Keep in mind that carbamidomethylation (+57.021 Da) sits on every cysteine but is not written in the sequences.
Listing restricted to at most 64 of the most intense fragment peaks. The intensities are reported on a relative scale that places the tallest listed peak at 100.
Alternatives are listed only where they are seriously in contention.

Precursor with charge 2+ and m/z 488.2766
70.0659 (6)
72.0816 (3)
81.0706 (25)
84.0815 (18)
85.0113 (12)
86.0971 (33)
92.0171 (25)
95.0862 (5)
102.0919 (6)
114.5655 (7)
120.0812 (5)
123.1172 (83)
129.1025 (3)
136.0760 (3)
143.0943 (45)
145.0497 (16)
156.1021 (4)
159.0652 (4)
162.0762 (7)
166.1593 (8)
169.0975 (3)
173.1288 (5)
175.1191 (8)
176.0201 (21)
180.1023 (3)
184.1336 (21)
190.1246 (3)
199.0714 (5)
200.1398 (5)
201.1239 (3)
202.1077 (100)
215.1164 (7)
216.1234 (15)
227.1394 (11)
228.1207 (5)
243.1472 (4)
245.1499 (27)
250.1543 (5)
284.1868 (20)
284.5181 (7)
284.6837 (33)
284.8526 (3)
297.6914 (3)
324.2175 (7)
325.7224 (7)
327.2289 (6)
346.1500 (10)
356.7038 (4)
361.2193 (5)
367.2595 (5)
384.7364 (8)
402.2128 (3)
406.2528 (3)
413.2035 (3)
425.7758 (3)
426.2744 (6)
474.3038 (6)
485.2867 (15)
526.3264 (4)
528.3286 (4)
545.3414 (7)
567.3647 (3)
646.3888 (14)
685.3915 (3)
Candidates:
#1 (ac)-SSLTAISVR: 90%
Elemental formula: C41H74N12O15 | Calculated monoisotopic mass: 974.5397 Da | Error: -1.0 ppm | Intensity explained: 11% | Backbone bonds with an ion: 5 of 8 | Protein's organism: Ectocarpus siliculosus | Observed mass: 974.539 Da | Order not shown by the fragments: S1-L3, S7-V8
Annotation:
* 175.12 = y1 +R
* 361.22 = y3 +SV
* 474.30 = y4 +I
* 545.34 = y5 +A
* 646.39 = y6 +T
* 199.07 = b2-18
* 413.20 = b4-18
* 72.08 = immonium V
* 86.10 = immonium L/I

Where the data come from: Taxon: Ectocarpus siliculosus. The sample: strain: Ec32; material: histones from isolated nuclei; extract: acid-extracted histones, SDS-PAGE gel band, protease digest. Digestion of the proteins employed trypsin. Measured on Q Exactive HF-X (HCD).